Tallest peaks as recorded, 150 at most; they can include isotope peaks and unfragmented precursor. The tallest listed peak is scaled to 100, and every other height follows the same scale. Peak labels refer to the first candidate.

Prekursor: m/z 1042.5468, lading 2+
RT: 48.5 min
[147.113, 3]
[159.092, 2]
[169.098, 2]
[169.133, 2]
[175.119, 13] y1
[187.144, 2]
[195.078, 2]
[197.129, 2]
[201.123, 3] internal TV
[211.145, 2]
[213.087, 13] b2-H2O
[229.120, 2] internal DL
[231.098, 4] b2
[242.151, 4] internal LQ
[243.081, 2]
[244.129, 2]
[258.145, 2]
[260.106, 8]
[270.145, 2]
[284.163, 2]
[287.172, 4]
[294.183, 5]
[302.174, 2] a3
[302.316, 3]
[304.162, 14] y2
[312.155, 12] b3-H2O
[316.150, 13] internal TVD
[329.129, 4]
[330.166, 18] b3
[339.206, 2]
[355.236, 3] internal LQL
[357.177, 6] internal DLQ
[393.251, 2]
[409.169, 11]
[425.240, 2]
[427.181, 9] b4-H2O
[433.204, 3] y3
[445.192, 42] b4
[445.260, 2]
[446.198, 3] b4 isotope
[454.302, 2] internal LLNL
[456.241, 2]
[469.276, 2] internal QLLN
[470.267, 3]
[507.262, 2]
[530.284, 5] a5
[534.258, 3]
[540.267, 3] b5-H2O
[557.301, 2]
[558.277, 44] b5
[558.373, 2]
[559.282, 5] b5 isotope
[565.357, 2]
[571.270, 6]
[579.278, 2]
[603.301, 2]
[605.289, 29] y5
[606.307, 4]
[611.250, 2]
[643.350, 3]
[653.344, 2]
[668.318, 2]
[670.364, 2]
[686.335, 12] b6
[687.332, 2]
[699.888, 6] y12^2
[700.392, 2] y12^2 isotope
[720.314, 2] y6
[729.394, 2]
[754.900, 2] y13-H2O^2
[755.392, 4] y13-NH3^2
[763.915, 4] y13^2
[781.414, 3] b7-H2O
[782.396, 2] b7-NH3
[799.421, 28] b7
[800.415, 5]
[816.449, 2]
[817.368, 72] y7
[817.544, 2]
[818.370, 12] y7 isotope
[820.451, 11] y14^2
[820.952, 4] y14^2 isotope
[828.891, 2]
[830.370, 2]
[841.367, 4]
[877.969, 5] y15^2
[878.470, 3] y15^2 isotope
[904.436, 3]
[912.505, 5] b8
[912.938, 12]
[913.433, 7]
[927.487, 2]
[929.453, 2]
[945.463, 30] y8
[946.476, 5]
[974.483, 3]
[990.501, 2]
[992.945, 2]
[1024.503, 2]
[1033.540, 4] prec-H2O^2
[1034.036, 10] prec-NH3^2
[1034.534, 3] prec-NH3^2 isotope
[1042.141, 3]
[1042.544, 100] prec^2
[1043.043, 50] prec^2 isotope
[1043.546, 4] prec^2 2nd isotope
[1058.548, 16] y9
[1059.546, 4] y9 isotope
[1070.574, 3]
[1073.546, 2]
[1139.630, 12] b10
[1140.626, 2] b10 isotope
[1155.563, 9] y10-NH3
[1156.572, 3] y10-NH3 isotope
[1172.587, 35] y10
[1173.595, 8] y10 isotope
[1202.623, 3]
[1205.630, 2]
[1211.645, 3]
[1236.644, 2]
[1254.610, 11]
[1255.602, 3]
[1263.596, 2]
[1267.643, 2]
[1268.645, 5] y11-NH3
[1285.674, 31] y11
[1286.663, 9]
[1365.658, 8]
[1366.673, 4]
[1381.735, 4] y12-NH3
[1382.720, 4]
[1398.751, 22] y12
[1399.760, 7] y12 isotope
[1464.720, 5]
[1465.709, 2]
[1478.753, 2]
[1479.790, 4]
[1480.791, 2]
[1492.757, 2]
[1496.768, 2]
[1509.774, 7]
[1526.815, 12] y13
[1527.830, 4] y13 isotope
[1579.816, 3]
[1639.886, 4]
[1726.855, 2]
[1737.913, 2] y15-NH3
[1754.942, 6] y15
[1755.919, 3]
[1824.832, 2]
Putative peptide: [+42.0106]-STVDLQLLNLKPDATEER
Estimated confidence: secure, 99%
Calculated mass: 2083.0797 Da; Mass error: -0.3 ppm; Share of listed intensity explained: 75%; Backbone bonds with an ion: 15 of 17; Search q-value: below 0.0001; Residues the ladder does not order: S1-T2, A14-T15

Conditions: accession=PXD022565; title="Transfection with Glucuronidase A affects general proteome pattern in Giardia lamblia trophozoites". Origin (species): Giardia duodenalis assemblage B. Sample details: strain: WBC6; material: trophozoites; genotype: wild type (untransfected); medium: modified TYI-S-33. Digestion of the proteins employed trypsin. Instrument and fragmentation method: Q Exactive HF, HCD.